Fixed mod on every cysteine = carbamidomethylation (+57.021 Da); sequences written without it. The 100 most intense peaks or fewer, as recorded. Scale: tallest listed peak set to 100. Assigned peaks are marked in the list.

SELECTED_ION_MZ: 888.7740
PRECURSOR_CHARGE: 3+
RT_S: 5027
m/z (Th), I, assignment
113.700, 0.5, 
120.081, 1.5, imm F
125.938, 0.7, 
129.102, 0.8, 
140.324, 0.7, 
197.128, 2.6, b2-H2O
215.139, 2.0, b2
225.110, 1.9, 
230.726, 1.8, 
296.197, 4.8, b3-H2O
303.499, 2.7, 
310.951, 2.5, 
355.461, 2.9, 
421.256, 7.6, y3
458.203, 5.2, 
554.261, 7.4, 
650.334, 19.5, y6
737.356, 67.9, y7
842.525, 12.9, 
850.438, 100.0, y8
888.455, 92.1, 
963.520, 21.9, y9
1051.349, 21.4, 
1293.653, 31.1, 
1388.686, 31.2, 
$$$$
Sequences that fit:
1) ITVAAQQSAHDAVM[+15.9949]DFILSGGDFVR, good, 90%
Mods: oxidation on M14 | Calculated monoisotopic mass: 2663.3014 Da | Share of listed intensity explained: 51% | Cleavages seen: 6 of 24 | Measured neutral mass: 2663.300 Da | Order not fixed by the main ion series: I1-T2, V3-F16, G20-D22, F23-R25

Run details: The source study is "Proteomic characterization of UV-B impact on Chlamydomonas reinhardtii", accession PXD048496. The analysed material came from Chlamydomonas reinhardtii. Protease: trypsin. Source instrument: Q Exactive HF.